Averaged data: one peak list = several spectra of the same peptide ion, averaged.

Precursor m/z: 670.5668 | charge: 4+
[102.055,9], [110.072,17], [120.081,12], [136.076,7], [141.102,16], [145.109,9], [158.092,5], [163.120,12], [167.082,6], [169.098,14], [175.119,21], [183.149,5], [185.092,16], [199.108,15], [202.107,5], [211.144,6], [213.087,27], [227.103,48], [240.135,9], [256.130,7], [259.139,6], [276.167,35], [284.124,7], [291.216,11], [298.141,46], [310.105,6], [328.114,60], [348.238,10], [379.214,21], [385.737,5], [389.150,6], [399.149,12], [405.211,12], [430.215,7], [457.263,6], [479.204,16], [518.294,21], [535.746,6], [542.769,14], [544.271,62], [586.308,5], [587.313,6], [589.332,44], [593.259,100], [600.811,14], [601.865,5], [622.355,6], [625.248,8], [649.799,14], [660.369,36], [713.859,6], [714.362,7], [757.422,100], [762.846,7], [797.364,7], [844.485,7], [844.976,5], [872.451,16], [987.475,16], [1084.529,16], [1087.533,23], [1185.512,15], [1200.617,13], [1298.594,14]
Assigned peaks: 175.12 [y1 +R], 276.17 [y2 +T], 405.21 [y3 +E], 518.29 [y4 +L], 589.33 [y5 +A], 660.37 [y6 +A], 757.42 [y7 +P], 379.21 [y7^2], 872.45 [y8 +D], 987.48 [y9 +D], 1084.53 [y10 +P], 542.77 [y10^2], 797.36 [b5], 479.20 [b6^2 +C[Carbamidomethyl]], 535.75 [b7^2 +L], 1185.51 [b8 +D], 593.26 [b8^2], 1298.59 [b9 +L], 649.80 [b9^2], 762.85 [b11^2 +PE], 158.09 [y1-NH3], 259.14 [y2-NH3], 457.26 [b3-H3PO4], 586.31 [b4-H3PO4], 430.22 [b6-H3PO4^2], 1087.53 [b8-H3PO4], 544.27 [b8-H3PO4^2], 1200.62 [b9-H3PO4], 600.81 [b9-H3PO4^2], 713.86 [b11-H3PO4^2], 141.10 [int(AP-CO)], 169.10 [int(AP)], 183.15 [int(LP-CO)], 185.09 [int(PD-CO)], 199.11 [int(PE-CO)], 211.14 [int(LP)], 213.09 [int(PD)], 227.10 [int(PE)], 240.14 [int(PAA)], 284.12 [int(APD)], 298.14 [int(PEA)], 328.11 [int(PDD)], 389.15 [int(C[Carbamidomethyl]LD)], 399.15 [int(APDD)], 625.25 [int(PEAPDD)], 102.06 [imm E], 145.11 [cleaved tag], 714.36 [b11-H3PO4^2 13C]
Peptide call: [iTRAQ4plex]-SRS[Phospho]ELC[Carbamidomethyl]LDLPEAPDDPAALETR
Confidence: 70%
Other candidates: [iTRAQ4plex]-S[Phospho]RSELC[Carbamidomethyl]LDLPEAPDDPAALETR (prob. 30%)
Protein match: KN motif and ankyrin repeat domain-containing protein 2 (Kank2, Q8BX02)
Taxon: Mus musculus

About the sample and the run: Biological source: Mus musculus. MS/MS fragmentation: HCD.